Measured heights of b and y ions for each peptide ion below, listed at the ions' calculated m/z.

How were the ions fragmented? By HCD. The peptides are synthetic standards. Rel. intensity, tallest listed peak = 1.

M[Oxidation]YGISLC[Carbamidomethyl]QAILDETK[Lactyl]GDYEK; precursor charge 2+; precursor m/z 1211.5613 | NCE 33
147.113/0.087 (y1)
276.155/0.062 (y2)
311.106/1.000 (b2)
368.127/0.818 (b3)
439.219/0.229 (y3)
481.212/0.144 (b4)
554.246/0.088 (y4)
568.244/0.061 (b5)
611.267/0.478 (y5)
811.383/0.327 (y6)
912.431/0.284 (y7)
1041.474/0.289 (y8)
1156.500/0.543 (y9)
1269.584/0.599 (y10)
1382.669/0.312 (y11)
1453.706/0.225 (y12)

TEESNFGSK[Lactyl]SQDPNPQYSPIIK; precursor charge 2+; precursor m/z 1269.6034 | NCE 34
147.113/0.116 (y1)
231.098/0.199 (b2)
260.197/0.234 (y2)
360.140/0.167 (b3)
373.281/0.075 (y3)
470.334/0.536 (y4)
557.366/0.439 (y5)
708.284/0.152 (b6)
720.429/0.143 (y6)
945.540/0.837 (y8)
1156.636/1.000 (y10)
1271.663/0.192 (y11)
1486.754/0.203 (y13)
1686.870/0.144 (y14)
1830.923/0.114 (y16)

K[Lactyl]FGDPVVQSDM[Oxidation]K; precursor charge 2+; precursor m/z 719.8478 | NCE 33
147.113/0.167 (y1)
294.148/0.336 (y2)
348.192/0.447 (b2)
405.213/0.468 (b3)
409.175/0.103 (y3)
460.231/0.063 (y8^2)
496.207/0.383 (y4)
520.240/0.611 (b4)
617.293/0.050 (b5)
624.266/0.339 (y5)
716.361/0.102 (b6)
723.334/0.315 (y6)
815.430/0.072 (b7)
822.403/0.061 (y7)
919.455/1.000 (y8)
943.488/0.030 (b8)
1034.482/0.085 (y9)
1091.504/0.529 (y10)
1145.547/0.033 (b10)
1238.572/0.146 (y11)